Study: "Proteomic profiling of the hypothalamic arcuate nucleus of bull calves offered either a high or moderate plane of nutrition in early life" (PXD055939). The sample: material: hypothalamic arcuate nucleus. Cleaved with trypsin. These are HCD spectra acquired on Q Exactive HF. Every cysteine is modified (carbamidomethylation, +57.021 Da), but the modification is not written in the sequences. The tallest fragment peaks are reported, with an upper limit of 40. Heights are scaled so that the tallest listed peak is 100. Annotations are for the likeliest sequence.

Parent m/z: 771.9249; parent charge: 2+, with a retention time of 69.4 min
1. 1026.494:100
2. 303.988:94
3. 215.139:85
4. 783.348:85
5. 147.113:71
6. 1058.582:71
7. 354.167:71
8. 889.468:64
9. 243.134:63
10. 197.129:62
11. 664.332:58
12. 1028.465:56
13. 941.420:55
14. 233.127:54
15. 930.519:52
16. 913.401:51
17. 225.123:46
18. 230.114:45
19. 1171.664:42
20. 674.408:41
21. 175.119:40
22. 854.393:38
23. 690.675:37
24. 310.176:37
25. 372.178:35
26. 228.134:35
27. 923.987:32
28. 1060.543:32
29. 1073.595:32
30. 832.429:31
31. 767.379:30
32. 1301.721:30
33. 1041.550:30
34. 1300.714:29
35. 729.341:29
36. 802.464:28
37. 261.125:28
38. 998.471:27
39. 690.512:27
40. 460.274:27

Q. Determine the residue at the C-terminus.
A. Lysine, symbol K.

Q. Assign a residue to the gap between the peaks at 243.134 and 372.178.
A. gap=129.044; residue=glutamate (E); residue mass=129.043

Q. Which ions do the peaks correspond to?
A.
147.113,y1
215.139,a2
225.123,b2-H2O
243.134,b2
354.167,b3-H2O
372.178,b3
460.274,y4
674.408,y6
802.464,y7
930.519,y8
1041.550,y9-NH3
1058.582,y9
1171.664,y10
1300.714,y11
1301.721,y11 iso1

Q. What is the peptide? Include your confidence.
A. EIELQQQTIEALK (near certain)